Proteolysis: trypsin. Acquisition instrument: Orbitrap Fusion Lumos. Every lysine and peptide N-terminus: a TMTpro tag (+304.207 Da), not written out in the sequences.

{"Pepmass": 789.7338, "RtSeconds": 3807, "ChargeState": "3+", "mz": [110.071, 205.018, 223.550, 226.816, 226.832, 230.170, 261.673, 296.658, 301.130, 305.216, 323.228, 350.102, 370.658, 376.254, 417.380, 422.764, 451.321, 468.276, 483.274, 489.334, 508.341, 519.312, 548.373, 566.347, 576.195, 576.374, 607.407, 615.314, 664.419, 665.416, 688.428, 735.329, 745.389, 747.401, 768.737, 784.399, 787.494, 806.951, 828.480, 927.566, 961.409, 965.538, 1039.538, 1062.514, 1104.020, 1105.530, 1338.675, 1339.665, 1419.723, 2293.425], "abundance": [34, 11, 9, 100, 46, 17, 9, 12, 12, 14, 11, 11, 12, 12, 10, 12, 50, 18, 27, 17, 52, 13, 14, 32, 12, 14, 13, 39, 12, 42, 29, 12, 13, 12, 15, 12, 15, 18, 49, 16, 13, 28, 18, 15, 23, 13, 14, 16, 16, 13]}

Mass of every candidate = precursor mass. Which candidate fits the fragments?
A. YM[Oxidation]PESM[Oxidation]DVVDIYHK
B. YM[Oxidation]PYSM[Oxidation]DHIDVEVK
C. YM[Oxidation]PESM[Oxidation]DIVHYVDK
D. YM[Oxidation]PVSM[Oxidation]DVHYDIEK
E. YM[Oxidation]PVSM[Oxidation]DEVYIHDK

Answer: C
Ion matches (b and y): 3 for A, 3 for B, 8 for C, 3 for D and 4 for E.

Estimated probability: 0.99
Peak assignments:
imm(H): 110.071
tag ion: 305.216
int(SM[Oxidation]D): 350.102
y1: 451.321
b1: 468.276
y5++: 483.274
y2: 566.347
int(PESM[Oxidation]D): 576.195
b2: 615.314
y3: 665.416
y4: 828.480
y5: 965.538